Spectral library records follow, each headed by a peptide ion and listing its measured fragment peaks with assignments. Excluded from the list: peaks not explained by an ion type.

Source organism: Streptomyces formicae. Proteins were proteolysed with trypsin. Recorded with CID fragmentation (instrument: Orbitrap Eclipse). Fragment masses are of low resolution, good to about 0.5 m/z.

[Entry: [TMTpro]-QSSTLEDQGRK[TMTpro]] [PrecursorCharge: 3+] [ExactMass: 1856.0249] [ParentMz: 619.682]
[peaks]
Mz:396.74 i:100 ion:y4²⁺
Mz:1065.56 i:54 ion:b7
Mz:713.06 i:41 ion:y10²⁺
Mz:454.36 i:33 ion:y5²⁺
Mz:613.77 i:24 ion:p-H2O³⁺
Mz:451.35 i:20 ion:y1
Mz:1066.55 i:19 ion:b7 iso1
Mz:950.52 i:18 ion:b6
Mz:821.50 i:6 ion:b5
Mz:792.49 i:5 ion:y4
Mz:708.35 i:5 ion:b4
Mz:951.52 i:5 ion:b6 iso1
END
ID confidence: confident, 99%

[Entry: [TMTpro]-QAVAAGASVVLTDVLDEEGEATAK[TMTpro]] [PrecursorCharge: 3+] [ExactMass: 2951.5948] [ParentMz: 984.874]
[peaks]
Mz:451.28 i:100 ion:y1
Mz:522.38 i:80 ion:y2
Mz:623.41 i:65 ion:y3
Mz:694.46 i:62 ion:y4
Mz:880.51 i:56 ion:y6
Mz:1166.63 i:52 ion:y21-H2O²⁺
Mz:1158.67 i:46 ion:b10
Mz:1059.55 i:39 ion:b9
Mz:881.51 i:39 ion:y6 iso1
Mz:745.45 i:36 ion:b5
Mz:624.35 i:35 ion:y3 iso1
Mz:603.39 i:33 ion:b3
Mz:695.48 i:33 ion:y4 iso1
Mz:873.52 i:32 ion:b7
Mz:523.34 i:26 ion:y2 iso1
Mz:674.39 i:26 ion:b4
Mz:1271.72 i:25 ion:b11
Mz:1253.51 i:24 ion:y9
Mz:452.30 i:24 ion:y1 iso1
Mz:823.53 i:20 ion:y5
Mz:746.48 i:19 ion:b5 iso1
Mz:960.56 i:19 ion:b8
Mz:1042.59 i:19 ion:b9-NH3
Mz:794.44 i:19 ion:b14²⁺
Mz:1372.69 i:19 ion:b12
Mz:874.49 i:18 ion:b7 iso1
Mz:862.46 i:17 ion:y6-H2O
Mz:1041.59 i:16 ion:b9-H2O
Mz:802.36 i:16 ion:b6
Mz:850.43 i:16 ion:b15²⁺
Mz:636.43 i:15 ion:b11²⁺
Mz:677.48 i:15 ion:y4-NH3
Mz:579.87 i:15 ion:b10²⁺
Mz:1009.57 i:14 ion:y7
END
ID confidence: confident, 99%

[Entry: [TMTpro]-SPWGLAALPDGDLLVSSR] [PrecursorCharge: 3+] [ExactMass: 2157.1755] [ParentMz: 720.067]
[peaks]
Mz:494.32 i:100 ion:b7²⁺
Mz:1058.52 i:95 ion:y10
Mz:550.83 i:57 ion:b8²⁺
Mz:458.79 i:49 ion:b6²⁺
Mz:1059.52 i:35 ion:y10 iso1
Mz:529.76 i:25 ion:y10²⁺
Mz:1100.64 i:17 ion:b8
Mz:905.48 i:12 ion:b15²⁺
Mz:423.25 i:12 ion:b5²⁺
Mz:987.57 i:10 ion:b7
Mz:349.20 i:7 ion:y3
Mz:1101.63 i:6 ion:b8 iso1
Mz:855.97 i:6 ion:b14²⁺
Mz:586.34 i:5 ion:y11²⁺
Mz:732.42 i:5 ion:b4
Mz:1171.64 i:5 ion:y11
Mz:448.28 i:4 ion:y4
Mz:1242.64 i:3 ion:y12
Mz:561.32 i:3 ion:y5
Mz:988.57 i:3 ion:b7 iso1
Mz:1040.53 i:2 ion:y10-H2O
Mz:1172.55 i:1 ion:y11 iso1
Mz:1243.68 i:1 ion:y12 iso1
END
ID confidence: confident, 99%